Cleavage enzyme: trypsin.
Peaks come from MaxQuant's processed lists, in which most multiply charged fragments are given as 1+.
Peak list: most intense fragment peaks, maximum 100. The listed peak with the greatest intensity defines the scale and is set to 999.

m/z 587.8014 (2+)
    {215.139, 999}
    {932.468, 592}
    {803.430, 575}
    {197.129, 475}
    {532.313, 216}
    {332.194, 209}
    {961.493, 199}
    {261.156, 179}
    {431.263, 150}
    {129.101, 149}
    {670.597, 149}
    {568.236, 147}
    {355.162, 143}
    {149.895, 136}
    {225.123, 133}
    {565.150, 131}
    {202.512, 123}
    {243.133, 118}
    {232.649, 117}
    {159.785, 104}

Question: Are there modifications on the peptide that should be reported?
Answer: No, none.

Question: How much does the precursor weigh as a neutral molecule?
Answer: It comes to 1173.588 Da, via (m/z − 1.00728) × 2.

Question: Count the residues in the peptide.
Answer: Number of residues: 11.

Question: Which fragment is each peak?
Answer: y1-H2O at 129.101 | a2 at 215.139 | b2-H2O at 225.123 | b2 at 243.133 | y2 at 261.156 | y3 at 332.194 | y4 at 431.263 | y5 at 532.313 | y8 at 803.430 | y9 at 932.468

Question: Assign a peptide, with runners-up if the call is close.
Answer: EIEGDVTVANK [very high]

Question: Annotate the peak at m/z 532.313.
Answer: The peak at m/z 532.313 is the ion y5, which here means the last 5 residues (TVANK), charge 1+.

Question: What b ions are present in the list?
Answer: b2.